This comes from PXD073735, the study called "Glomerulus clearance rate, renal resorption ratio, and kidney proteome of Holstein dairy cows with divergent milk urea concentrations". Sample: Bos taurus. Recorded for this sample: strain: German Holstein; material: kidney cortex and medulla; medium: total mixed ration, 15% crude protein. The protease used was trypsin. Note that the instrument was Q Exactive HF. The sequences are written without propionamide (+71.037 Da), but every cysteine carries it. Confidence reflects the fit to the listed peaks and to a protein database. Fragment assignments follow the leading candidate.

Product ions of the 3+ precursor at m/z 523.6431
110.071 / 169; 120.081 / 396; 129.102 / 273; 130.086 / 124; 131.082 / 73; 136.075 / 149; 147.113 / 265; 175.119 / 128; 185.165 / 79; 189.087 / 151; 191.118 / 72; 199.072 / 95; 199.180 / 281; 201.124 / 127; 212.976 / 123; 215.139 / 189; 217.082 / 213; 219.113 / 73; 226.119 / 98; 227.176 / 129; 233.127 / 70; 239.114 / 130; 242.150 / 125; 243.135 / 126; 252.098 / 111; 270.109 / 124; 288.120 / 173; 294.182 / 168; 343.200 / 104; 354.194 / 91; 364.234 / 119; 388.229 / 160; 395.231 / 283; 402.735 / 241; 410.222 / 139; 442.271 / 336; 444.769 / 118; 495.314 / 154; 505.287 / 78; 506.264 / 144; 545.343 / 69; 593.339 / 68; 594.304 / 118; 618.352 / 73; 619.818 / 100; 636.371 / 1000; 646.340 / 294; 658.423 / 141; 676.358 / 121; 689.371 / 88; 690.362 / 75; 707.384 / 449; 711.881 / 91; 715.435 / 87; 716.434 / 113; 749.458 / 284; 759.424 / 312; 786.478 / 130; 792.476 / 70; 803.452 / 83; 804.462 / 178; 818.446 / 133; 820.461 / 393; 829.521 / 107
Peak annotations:
| m/z | ion |
|---|---|
| 636.371 | y5 |
| 707.384 | b6 |
| 120.081 | imm. F |
| 820.461 | b7 |
| 749.458 | y6 |
| 395.231 | y3 |
| 199.180 | a2 |
| 129.102 | y1-H2O |
| 147.113 | y1 |
| 110.071 | imm. H |
| 294.182 | y2 |
| 506.264 | y4-NH3 |
| 227.176 | b2 |
| 242.150 | internal LQ |
| 130.086 | y1-NH3 |
| 364.234 | b3 |
| 343.200 | internal LQT |
| 354.194 | b6²⁺ |
| 689.371 | b6-H2O |
| 803.452 | b7-NH3 |
| 690.362 | b6-NH3 |
| 618.352 | y5-H2O |
| 792.476 | a7 |
| 593.339 | b5 |
Assignment: LIHQTNLILQTFK (0.99)
Mods: none; Molecular formula: C73H121N19O19; Calculated monoisotopic mass: 1567.9086 Da; Error: -0.7 ppm; Intensity explained: 49%; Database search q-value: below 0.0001; Source protein: Programmed cell death protein 10 (PDCD10, Q0VCQ6); Protein positions: 197-209; Order not shown by the fragments: Q4-T5, L9-Q10